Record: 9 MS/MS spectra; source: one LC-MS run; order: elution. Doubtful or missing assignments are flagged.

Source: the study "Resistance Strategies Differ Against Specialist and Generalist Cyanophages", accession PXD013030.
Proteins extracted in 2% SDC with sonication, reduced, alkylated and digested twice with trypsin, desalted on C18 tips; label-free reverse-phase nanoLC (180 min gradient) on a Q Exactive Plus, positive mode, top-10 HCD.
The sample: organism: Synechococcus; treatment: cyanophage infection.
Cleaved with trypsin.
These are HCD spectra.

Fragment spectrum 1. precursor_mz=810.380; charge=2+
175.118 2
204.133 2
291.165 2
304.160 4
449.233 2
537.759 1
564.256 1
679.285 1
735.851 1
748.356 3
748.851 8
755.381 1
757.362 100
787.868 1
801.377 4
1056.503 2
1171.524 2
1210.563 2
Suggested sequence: none found

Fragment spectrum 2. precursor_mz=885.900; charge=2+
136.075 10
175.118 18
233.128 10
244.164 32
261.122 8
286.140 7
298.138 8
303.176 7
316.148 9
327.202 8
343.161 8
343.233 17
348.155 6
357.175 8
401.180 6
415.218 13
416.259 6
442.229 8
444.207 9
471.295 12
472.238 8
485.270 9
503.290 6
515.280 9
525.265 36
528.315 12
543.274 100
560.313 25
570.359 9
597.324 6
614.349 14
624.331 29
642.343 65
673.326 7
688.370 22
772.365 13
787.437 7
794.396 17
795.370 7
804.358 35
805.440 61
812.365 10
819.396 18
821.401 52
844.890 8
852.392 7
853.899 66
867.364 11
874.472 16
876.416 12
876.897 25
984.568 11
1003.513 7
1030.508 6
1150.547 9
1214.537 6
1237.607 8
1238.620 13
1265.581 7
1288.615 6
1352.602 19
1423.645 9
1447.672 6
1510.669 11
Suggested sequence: FP(+15.99)SASDM(+15.99)ESVQGSIQR
Certainty: 75%
Peak annotations: y1 (175.118), a2 (233.128), b2 (261.122), int ESV-H2O (298.138), y2 (303.176), int ESV (316.148), b3 (348.155), b4-H2O (401.180), y3 (416.259), int ESVQ (444.207), y4 (503.290), y5 (560.313), y6 (688.370), y7 (787.437), y15^2 (812.365), p-CH4SO^2 (853.899), y8 (874.472), p-H2O^2 (876.897), y9 (1003.513), y10 (1150.547), y11 (1265.581), y12-CH4SO (1288.615), y12 (1352.602), y13 (1423.645), y14 (1510.669)

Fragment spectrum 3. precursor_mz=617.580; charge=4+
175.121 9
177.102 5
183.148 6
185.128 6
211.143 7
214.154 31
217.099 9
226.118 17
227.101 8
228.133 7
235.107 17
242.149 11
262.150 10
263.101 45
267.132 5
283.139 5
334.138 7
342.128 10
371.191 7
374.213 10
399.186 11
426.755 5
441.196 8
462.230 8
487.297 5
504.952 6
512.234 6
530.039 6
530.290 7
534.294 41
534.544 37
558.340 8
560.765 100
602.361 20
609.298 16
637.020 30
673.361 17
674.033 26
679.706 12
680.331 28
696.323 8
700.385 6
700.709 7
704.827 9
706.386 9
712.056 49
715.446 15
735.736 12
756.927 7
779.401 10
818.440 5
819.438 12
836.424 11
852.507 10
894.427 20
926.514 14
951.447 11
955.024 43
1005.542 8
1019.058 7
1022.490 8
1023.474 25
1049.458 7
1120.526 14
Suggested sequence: FDAPQGPIEVRPNH(+57.02)HISQIVR
Certainty: 65%
Peak annotations: y1 (175.121), a2 (235.107), b2 (263.101), int PQG (283.139), b3 (334.138), y7^2 (426.755), y12^3 (504.952), y18^4 (534.294), y18^4 13C (534.544), y5 (602.361), y16^3 (637.020), y17^3 (679.706), y18^3 (712.056), y6 (715.446), y19^3 (735.736), y12^2 (756.927), y7 (852.507), y15^2 (926.514), y16^2 (955.024), y17^2 (1019.058)

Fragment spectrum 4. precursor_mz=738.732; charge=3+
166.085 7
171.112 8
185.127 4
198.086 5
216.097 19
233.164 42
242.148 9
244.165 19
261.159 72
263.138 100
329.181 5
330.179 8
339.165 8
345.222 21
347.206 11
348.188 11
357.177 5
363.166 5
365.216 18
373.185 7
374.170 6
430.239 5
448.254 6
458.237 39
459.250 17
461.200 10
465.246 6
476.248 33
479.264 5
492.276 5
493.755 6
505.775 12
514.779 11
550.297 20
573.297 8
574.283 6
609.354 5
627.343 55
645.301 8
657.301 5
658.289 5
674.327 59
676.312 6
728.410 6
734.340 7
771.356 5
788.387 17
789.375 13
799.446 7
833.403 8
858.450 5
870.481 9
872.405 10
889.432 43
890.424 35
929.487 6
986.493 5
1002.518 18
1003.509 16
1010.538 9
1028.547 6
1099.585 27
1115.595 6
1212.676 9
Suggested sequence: AVAIMK(+114.03)AASAALITNTNSQPK
Certainty: 80%
Peak annotations: b2 (171.112), b3 (242.148), y2 (244.165), int ITN (329.181), y4 (459.250), b9^2 (479.264), b10-H2O^2 (505.775), b10^2 (514.779), b11^2 (550.297), y5 (573.297), b6 (728.410), y7-NH3 (771.356), y7 (788.387), b7 (799.446), b8 (870.481), y8-NH3 (872.405), y8 (889.432), y9 (1002.518), b10-H2O (1010.538), b10 (1028.547), b11 (1099.585), y10 (1115.595), b12 (1212.676)

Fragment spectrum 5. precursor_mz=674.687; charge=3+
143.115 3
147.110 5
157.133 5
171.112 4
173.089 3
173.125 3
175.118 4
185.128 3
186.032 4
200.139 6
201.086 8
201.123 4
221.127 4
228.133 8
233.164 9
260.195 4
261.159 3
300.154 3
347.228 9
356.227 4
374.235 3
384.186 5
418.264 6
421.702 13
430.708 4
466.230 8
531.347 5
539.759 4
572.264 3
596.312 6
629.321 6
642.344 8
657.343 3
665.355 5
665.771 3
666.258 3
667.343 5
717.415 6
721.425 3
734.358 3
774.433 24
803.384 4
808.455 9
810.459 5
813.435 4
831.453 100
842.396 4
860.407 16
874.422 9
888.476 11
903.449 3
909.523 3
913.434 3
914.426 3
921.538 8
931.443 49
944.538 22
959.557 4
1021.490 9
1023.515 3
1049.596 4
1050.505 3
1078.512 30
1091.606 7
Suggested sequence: (+57.02)-KAVSADSSGAFIGGGELASLK
Certainty: 45%
Not ruled out: K(+57.02)AVSADSSGAFIGGGELASLK [20%]
Peak annotations (first sequence): y1 (147.110), int LA-CO (157.133), int AV (171.112), int LA (185.128), y4-NH3^2 (201.123), int IGG (228.133), int FI-CO (233.164), y2 (260.195), int FI (261.159), int GEL (300.154), y3 (347.228), b3 (356.227), y4 (418.264), b9-H2O^2 (421.702), b9^2 (430.708), b10^2 (466.230), y5 (531.347), b11^2 (539.759), b6 (629.321), y7 (717.415), y8 (774.433), b8 (803.384), y9 (831.453), b9-H2O (842.396), b9 (860.407), a10 (903.449), b10-H2O (913.434), b10-NH3 (914.426), b10 (931.443), y10 (944.538), b11 (1078.512), y11 (1091.606)

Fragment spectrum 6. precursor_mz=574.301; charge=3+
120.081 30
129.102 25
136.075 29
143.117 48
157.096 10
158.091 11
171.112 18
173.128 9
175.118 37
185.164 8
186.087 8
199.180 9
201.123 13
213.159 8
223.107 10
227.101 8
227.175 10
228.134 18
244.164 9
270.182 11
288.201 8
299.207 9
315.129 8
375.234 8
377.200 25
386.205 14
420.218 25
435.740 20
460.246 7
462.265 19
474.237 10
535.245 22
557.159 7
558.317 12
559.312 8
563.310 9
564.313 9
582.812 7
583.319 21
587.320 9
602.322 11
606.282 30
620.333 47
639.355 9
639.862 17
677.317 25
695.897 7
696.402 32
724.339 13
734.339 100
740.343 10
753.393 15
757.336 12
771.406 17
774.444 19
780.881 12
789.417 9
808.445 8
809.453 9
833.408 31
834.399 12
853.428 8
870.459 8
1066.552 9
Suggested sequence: MKS(+27.99)VITTVVGAADSASR
Certainty: 45%
Not ruled out: (+27.99)-MKSVITTVVGAADSASR [25%]; MK(+27.99)SVITTVVGAADSASR [15%]
Peak annotations (first sequence): y1-NH3 (158.091), y1 (175.118), int VGA (228.134), int GAAD (315.129), b7-H2O^2 (386.205), y4 (420.218), b8-H2O^2 (435.740), b4 (474.237), y5 (535.245), b5 (587.320), y6 (606.282), y7 (677.317), y8 (734.339), b7-H2O (771.406), b7 (789.417), y9 (833.408)

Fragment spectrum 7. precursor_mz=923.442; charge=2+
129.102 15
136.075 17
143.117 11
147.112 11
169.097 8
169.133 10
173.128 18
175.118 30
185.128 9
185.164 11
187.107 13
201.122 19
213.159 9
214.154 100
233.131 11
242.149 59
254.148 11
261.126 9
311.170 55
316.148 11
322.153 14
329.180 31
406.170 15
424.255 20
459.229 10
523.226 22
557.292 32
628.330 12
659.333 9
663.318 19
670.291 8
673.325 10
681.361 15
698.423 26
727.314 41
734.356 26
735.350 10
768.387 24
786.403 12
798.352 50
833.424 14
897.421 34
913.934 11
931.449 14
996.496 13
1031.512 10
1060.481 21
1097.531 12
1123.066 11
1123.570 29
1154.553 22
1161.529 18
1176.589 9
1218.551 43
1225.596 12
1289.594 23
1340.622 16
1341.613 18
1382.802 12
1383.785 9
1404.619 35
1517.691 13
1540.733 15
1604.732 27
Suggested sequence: (+57.02)-ALSIDAGTYVAGFSNM(+15.99)R
Certainty: 70%
Peak annotations: immonium Y (136.075), int LS-CO (173.128), y1 (175.118), int LS (201.122), a2 (214.154), b2 (242.149), b3-H2O (311.170), int SID (316.148), y2 (322.153), b3 (329.180), int GFSN (406.170), b4-H2O (424.255), y4-CH4SO (459.229), y4 (523.226), b5 (557.292), b6 (628.330), y6-CH4SO (663.318), y5 (670.291), y6 (727.314), y7-CH4SO (734.356), b8-H2O (768.387), b8 (786.403), y7 (798.352), y8-CH4SO (833.424), y8 (897.421), b9-H2O (931.449), y9 (1060.481), y10-CH4SO (1097.531), y11-CH4SO (1154.553), y10 (1161.529), b12 (1176.589), y11 (1218.551), y12-CH4SO (1225.596), y12 (1289.594), y13-CH4SO (1340.622), y13 (1404.619), y14 (1517.691), y15-CH4SO (1540.733), y15 (1604.732)

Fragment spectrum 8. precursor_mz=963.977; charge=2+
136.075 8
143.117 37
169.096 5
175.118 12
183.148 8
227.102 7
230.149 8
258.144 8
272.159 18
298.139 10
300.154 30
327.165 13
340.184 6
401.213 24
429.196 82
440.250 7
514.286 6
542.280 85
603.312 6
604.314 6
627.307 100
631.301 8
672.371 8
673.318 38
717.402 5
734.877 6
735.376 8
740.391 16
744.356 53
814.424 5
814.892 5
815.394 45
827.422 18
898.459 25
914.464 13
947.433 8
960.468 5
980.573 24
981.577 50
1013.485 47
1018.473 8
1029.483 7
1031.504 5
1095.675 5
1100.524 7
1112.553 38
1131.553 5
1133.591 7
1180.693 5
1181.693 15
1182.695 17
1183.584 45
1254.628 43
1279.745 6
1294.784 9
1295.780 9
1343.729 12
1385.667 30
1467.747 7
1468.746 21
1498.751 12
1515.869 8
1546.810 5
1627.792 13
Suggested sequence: (+57.02)-IEELMAAVDASIPEPER
Certainty: 70%
Peak annotations: a1 (143.117), y1 (175.118), int PE (227.102), a2 (272.159), b2 (300.154), int IPE (340.184), y3 (401.213), b3 (429.196), a4 (514.286), b4 (542.280), y5 (627.307), b5 (673.318), y6 (740.391), b6 (744.356), b7 (815.394), y7 (827.422), y8 (898.459), b8 (914.464), y9 (1013.485), b9 (1029.483), b10 (1100.524), y10 (1112.553), y11 (1183.584), y12 (1254.628), y13 (1385.667), y14 (1498.751), y15 (1627.792)

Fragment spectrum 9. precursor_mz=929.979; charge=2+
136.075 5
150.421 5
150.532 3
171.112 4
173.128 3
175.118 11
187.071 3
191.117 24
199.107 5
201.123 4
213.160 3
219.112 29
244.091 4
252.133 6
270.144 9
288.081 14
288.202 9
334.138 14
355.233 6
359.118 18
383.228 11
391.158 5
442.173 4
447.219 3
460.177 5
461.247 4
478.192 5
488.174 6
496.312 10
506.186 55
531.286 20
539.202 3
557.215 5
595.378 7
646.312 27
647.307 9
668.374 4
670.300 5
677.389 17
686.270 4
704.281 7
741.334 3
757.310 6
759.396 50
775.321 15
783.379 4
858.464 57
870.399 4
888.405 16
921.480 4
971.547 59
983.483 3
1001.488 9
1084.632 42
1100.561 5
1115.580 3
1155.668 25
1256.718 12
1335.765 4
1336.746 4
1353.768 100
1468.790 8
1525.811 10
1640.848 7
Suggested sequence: FAN(+0.98)GDPTALLVIDNELR
Certainty: 99%
Peak annotations: int PT-CO (171.112), y1 (175.118), int AN(+0.98) (187.071), a2 (191.117), int PT (199.107), int LV (213.160), b2 (219.112), int NE (244.091), int PTA-H2O (252.133), int PTA (270.144), int N(+0.98)GD (288.081), y2 (288.202), b3 (334.138), int DNE (359.118), int PTAL (383.228), b4 (391.158), a5 (478.192), b5-H2O (488.174), int PTALL (496.312), b5 (506.186), y4 (531.286), int PTALLV (595.378), y5 (646.312), y12^2 (677.389), b7-H2O (686.270), b7 (704.281), b8-H2O (757.310), y6 (759.396), b8 (775.321), y7 (858.464), b9-H2O (870.399), b9 (888.405), y8 (971.547), b10-H2O (983.483), b10 (1001.488), y9 (1084.632), b11 (1100.561), y10 (1155.668), y11 (1256.718), y12-H2O (1335.765), y12-NH3 (1336.746), y12 (1353.768), y13 (1468.790), y14 (1525.811), y15 (1640.848)